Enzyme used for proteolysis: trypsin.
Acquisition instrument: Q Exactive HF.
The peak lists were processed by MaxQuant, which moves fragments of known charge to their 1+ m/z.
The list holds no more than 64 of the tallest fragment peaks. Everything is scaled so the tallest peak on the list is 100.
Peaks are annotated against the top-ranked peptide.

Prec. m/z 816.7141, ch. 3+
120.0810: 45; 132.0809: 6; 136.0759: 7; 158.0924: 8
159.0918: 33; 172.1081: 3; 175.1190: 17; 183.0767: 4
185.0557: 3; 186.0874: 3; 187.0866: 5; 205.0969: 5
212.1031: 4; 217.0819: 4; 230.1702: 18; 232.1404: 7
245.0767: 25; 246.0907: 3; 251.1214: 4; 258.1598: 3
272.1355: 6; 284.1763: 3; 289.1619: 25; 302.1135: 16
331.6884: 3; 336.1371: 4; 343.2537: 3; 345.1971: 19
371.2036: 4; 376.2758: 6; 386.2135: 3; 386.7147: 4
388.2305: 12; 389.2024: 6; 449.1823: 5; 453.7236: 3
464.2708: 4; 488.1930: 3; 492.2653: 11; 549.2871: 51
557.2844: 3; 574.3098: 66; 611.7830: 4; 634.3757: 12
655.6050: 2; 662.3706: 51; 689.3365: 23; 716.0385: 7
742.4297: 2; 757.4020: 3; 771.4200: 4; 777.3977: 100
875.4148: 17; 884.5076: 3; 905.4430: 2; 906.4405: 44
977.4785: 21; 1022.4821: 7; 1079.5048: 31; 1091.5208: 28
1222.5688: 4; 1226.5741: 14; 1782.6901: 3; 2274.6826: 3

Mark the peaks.
120.0810: immonium F
158.0924: y1-NH3
159.0918: immonium W
175.1190: y1
186.0874: internal-AN
205.0969: internal-FG
217.0819: internal-DE-CO
230.1702: tag ion
232.1404: y2
245.0767: internal-DE
246.0907: internal-NM
272.1355: y3-NH3
289.1619: y3
302.1135: internal-WD
336.1371: internal-MFG
345.1971: b1
371.2036: y4-NH3
388.2305: y4
449.1823: internal-FWD
464.2708: a2
488.1930: internal-WDW
492.2653: b2
549.2871: b3
557.2844: y5-NH3
574.3098: y5
634.3757: a4
662.3706: b4
689.3365: y6
777.3977: b5
875.4148: y7
906.4405: b6
977.4785: b7
1022.4821: y8
1079.5048: y9
1091.5208: b8
1222.5688: b9
1226.5741: y10

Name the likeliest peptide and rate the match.
[TMT6plex]-DFGIDEANMFGFWDWVGGR - confident, 99%

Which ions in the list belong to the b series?
b1, b2, b3, b4, b5, b6, b7, b8 and b9.

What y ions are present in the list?
y1, y2, y3, y4, y5, y6, y7, y8, y9 and y10.

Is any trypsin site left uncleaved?
No.